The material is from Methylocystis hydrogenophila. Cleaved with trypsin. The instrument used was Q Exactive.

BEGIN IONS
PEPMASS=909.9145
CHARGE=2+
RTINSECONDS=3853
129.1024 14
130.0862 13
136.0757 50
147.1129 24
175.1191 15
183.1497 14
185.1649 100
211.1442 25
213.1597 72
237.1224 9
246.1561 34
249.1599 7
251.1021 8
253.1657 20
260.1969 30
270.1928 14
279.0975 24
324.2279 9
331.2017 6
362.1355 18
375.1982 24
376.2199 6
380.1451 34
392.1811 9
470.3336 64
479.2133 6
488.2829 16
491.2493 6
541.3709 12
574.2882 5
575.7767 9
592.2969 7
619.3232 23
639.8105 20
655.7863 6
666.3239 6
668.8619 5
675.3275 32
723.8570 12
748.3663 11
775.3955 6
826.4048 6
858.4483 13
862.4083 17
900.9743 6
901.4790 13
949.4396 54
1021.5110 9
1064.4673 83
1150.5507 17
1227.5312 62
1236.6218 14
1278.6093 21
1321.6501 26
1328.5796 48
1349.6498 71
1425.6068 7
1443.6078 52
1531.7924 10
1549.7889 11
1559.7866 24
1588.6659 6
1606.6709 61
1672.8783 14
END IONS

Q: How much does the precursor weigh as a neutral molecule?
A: 1817.814 Da. Working: subtract the proton mass 1.00728 from the m/z, then multiply by 2.

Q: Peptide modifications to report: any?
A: None.

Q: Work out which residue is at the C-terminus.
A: Arginine, i.e. R.

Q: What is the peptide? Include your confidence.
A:
  VIYDTYDSNEMLEAR	99%

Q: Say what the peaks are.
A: 185.1649 (a2); 1064.4673 (y9); 213.1597 (b2); 1227.5312 (y10); 1606.6709 (y13); 949.4396 (y8); 1443.6078 (y12); 136.0757 (immonium Y); 1328.5796 (y11); 380.1451 (int YDT); 246.1561 (y2); 375.1982 (y3); 279.0975 (int YD); 619.3232 (y5); 362.1355 (int YDT-H2O); 862.4083 (y7); 488.2829 (y4); 175.1191 (y1); 748.3663 (y6); 392.1811 (int IYD); 251.1021 (int YD-CO); 592.2969 (b5); 1425.6068 (y12-H2O); 1588.6659 (y13-H2O); 655.7863 (y11-H2O^2+); 491.2493 (b4); 376.2199 (b3); 574.2882 (b5-H2O)

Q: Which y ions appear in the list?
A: y1, y2, y3, y4, y5, y6, y7, y8, y9, y10, y11, y12 and y13.

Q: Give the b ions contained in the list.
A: b2, b3, b4 and b5.